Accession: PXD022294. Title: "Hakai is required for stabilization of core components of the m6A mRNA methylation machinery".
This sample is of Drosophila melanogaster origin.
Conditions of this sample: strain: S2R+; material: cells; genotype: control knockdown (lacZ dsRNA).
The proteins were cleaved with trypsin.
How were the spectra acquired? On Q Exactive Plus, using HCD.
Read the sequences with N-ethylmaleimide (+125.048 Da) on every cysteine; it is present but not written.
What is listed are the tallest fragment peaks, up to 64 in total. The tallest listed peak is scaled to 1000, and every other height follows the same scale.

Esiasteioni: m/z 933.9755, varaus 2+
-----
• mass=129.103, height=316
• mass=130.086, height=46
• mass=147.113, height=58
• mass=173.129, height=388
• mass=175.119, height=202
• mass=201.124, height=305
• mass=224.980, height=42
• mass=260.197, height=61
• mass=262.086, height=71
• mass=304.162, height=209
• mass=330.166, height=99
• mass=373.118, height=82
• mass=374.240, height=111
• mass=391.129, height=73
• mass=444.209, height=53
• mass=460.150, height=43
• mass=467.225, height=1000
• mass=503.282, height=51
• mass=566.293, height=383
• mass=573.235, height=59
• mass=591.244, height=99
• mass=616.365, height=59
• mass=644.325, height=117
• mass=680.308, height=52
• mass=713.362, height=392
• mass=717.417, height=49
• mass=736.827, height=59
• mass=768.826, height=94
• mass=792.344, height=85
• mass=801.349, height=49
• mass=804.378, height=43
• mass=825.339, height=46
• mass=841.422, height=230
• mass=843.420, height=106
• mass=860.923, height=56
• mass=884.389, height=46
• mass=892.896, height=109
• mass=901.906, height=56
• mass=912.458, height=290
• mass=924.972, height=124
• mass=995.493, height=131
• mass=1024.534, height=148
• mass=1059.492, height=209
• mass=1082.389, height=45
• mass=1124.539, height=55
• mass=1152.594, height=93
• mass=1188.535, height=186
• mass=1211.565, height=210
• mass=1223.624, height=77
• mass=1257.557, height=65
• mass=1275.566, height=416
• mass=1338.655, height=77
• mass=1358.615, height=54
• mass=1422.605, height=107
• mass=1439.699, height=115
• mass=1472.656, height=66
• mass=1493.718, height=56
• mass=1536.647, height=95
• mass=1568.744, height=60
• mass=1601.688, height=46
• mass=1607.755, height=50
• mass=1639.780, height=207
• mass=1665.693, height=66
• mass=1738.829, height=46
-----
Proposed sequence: KVAETDAQGSYTLENLK
Certainty: 99%
Monoisotopic mass: 1865.9371 Da
Backbone bonds with an ion: 13 of 16
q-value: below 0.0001
Order not fixed by the main ion series: K1-V2, G9-Y11
Annotation:
mz,ion
129.103,y1-H2O
130.086,y1-NH3
147.113,y1
260.197,y2
374.240,y3
503.282,y4
616.365,y5
644.325,b6
717.417,y6
804.378,b15 2+
843.420,b8
860.923,b16 2+
924.972,parent-H2O 2+
1024.534,y9
1152.594,y10
1223.624,y11
1338.655,y12
1439.699,y13
1493.718,b14
1568.744,y14
1607.755,b15
1639.780,y15
Probable co-eluting peptide: TVENM(+15.99)SEM(+15.99)AQFVYER, charge 2, m/z 933.41; its peaks: y1 175.119, b2 201.124, y2 304.162, b3 330.166, b4 444.209, y3 467.225, y4 566.293, b5 591.244, y5 713.362, y6 841.422, y7 912.458, y8 1059.492, y9 1188.535, y10 1275.566, y11 1422.605, y12 1536.647, y13 1665.693